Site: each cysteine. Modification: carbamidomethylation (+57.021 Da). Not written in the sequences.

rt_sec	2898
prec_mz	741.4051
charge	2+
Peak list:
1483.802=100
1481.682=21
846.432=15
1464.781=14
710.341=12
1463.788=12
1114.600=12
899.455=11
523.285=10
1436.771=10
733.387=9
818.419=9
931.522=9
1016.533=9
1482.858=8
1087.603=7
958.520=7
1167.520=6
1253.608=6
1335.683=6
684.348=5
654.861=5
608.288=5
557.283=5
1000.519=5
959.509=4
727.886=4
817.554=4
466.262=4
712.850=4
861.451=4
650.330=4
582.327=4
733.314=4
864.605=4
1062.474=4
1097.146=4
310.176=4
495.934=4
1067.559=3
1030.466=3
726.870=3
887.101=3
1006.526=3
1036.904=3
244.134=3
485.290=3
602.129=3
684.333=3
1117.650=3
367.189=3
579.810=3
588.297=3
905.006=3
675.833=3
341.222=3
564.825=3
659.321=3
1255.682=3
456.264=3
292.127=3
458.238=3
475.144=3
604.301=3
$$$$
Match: NRPSLFMLGVGYK (more likely than not, 75%)
Measured neutral mass: 1480.796 Da
Annotated peaks: 310.176 [y2+], 466.262 [y4+], 523.285 [y5+], 846.432 [b7+], 931.522 [a8+], 959.509 [b8+], 1016.533 [b9+], 1114.600 [y10+], 1335.683 [b12+]

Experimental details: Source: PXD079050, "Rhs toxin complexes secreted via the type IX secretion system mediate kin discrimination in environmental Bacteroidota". The material is from Chryseobacterium nematophagum. Conditions of this sample: material: culture supernatant (secreted proteins); time: overnight culture; extract: TCA precipitation. The proteins were cleaved with trypsin. MS used: timsTOF HT.